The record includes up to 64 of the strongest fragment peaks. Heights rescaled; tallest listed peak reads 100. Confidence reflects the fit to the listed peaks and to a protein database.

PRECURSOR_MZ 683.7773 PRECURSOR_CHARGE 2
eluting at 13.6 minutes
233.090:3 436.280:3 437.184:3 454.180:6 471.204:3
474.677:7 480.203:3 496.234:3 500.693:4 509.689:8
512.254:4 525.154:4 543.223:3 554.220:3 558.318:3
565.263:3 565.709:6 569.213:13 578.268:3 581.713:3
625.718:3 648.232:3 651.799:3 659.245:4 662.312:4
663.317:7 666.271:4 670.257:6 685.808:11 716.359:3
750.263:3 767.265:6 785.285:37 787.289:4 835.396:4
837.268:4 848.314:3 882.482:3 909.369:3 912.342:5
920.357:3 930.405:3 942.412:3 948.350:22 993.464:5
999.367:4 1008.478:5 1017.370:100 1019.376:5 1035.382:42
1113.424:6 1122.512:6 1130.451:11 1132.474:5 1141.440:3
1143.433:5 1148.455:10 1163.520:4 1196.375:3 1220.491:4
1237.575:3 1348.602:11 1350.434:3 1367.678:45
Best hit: HMNADTDYSIAE
Estimated confidence: 99%
Alternatives: none in contention
Calculated mass: 1365.5507 Da
Error: -7.8 ppm
Backbone bonds with an ion: 7 of 11
Source protein: Maltose/maltodextrin-binding periplasmic protein (malE, P0AEX9)
Position in protein: 229-240
Peptide ends: one end was not made by the enzyme
Marked peaks:
1017.370 → b9-H2O
1035.382 → b9
785.285 → b7
948.350 → b8
569.213 → b5
1130.451 → b10-H2O
1148.455 → b10
509.689 → b9-NH3 2+
474.677 → b8 2+
767.265 → b7-H2O
670.257 → b6
454.180 → b4
920.357 → a8

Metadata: Digestion: trypsin. Instrument used: timsTOF Pro.